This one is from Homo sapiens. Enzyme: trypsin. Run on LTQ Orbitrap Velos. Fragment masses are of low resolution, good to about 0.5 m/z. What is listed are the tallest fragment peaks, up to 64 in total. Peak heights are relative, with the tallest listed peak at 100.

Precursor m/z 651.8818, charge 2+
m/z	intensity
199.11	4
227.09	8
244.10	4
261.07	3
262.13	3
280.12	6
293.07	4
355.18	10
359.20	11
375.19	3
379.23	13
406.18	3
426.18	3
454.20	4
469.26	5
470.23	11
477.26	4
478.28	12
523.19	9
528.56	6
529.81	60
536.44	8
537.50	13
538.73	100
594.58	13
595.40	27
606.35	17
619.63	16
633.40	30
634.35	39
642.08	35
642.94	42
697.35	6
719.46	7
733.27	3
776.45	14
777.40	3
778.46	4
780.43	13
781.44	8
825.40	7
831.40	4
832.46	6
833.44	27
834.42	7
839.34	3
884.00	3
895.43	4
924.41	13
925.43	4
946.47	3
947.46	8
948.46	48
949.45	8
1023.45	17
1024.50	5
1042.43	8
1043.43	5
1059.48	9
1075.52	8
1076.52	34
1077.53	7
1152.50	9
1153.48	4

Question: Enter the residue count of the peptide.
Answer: Length: 12 residues.

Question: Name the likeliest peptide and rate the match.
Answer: ILQDGGLQVVEK[+4.0251]
Est. probability: 0.99

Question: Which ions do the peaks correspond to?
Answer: 538.73 = y10^2, 529.81 = y10-H2O^2, 948.46 = y9, 642.94 = p-H2O^2, 1076.52 = y10, 595.40 = y11^2, 833.44 = y8, 606.35 = y5, 1023.45 = b10, 776.45 = y7, 379.23 = y3, 924.41 = b9, 478.28 = y4, 470.23 = b4, 355.18 = b3, 1059.48 = y10-NH3, 1152.50 = b11, 949.45 = y9 13C, 227.09 = b2, 834.42 = y8 13C, 1077.53 = y10 13C, 825.40 = b8, 719.46 = y6, 697.35 = b7, 280.12 = y2, 1024.50 = b10 13C, 199.11 = a2, 925.43 = b9 13C, 1153.48 = b11 13C, 262.13 = y2-H2O, 777.40 = y7 13C